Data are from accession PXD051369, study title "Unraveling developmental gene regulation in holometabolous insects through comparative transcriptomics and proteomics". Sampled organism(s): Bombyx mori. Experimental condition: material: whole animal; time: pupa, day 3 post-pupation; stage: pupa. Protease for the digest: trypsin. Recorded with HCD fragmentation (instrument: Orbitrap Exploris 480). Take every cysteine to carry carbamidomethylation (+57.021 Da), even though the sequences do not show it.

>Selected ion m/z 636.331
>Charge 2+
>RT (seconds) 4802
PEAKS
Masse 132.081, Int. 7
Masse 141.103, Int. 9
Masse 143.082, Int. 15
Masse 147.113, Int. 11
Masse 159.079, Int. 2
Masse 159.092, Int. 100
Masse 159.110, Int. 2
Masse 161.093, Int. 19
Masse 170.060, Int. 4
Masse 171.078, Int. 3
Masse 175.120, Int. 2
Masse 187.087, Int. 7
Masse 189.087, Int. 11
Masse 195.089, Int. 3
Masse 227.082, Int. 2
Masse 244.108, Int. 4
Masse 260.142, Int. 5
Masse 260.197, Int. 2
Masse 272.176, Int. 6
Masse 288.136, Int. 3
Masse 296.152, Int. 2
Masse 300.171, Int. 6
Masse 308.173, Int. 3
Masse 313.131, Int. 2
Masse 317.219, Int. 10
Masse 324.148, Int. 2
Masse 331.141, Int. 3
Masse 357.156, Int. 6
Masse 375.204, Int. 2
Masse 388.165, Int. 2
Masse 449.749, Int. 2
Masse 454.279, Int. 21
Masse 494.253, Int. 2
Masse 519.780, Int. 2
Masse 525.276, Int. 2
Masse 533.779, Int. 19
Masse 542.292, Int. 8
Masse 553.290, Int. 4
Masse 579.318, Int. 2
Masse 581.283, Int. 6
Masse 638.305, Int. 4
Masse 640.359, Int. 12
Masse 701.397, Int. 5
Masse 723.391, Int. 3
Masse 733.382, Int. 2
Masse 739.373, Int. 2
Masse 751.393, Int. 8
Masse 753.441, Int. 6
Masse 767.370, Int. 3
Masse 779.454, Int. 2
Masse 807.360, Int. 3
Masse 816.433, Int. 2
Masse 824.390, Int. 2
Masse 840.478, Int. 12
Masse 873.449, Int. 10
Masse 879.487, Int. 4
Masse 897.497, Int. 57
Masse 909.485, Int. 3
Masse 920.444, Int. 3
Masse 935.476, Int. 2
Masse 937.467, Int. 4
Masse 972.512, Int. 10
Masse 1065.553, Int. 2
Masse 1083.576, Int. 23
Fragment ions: {"147.113": "y1", "260.197": "y2", "317.219": "y3", "454.279": "y4", "640.359": "y5", "753.441": "y6", "840.478": "y7", "897.497": "y8", "1083.576": "y9", "542.292": "y9²⁺", "189.087": "b2", "879.487": "y8-H2O", "533.779": "y9-NH3²⁺", "171.078": "b2-H2O", "357.156": "b3-H2O", "161.093": "a2", "195.089": "internal HG", "244.108": "internal WG", "260.142": "internal TW-CO", "272.176": "internal LW-CO", "288.136": "internal TW", "296.152": "internal WH-CO", "300.171": "internal LW", "308.173": "internal HGI", "313.131": "internal WGS-H2O", "324.148": "internal WH", "331.141": "internal WGS", "494.253": "internal LWHG", "159.092": "imm. W"}
First choice: STWGSLWHGIK [secure]
PTMs: none | Backbone bonds with an ion: 9 of 10 | Measured neutral mass: 1270.647 Da | Order not shown by the fragments: S1-T2